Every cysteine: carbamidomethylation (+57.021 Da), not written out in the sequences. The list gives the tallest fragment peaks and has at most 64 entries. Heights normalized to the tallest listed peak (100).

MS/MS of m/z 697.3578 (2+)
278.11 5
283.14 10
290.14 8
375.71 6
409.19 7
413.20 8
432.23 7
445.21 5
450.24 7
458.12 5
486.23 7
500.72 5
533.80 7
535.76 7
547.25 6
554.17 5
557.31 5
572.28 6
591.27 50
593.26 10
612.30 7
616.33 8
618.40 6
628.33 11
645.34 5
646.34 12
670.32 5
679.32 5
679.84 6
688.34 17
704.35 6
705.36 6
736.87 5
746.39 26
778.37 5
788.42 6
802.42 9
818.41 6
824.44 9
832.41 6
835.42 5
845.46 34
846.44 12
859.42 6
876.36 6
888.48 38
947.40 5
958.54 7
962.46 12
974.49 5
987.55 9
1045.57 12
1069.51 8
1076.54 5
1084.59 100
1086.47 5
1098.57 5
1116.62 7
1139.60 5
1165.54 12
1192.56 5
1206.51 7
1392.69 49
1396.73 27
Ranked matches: {"YNASLVTPEMLR": "90%"}
Modifications: none
Mass error: -4.4 ppm
Matched intensity: 14%
Bond coverage: 7 of 11
Protein: Copper-transporting ATPase 1 (Atp7a, Q64430)
Position in protein: 321-332
Measured neutral mass: 1392.701 Da
Stretches of unproven order: Y1-N2, E9-R12
Fragment ions: y5+ at 645.34, y6+ at 746.39, y7+ at 845.46, b8+ at 846.44, y8+ at 958.54, y9+ at 1045.57, y10+ at 1116.62

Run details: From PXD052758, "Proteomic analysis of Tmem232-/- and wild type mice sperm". Sample: Mus musculus. Sample conditions: material: sperm from caudal epididymis; time: 8 weeks old; multiplexed genotypes: Tmem232 knockout and wild type. The proteins underwent trypsin digestion. Source instrument: timsTOF Pro. Processing: isotope clusters collapsed and converted to charge 1; other peaks left as measured.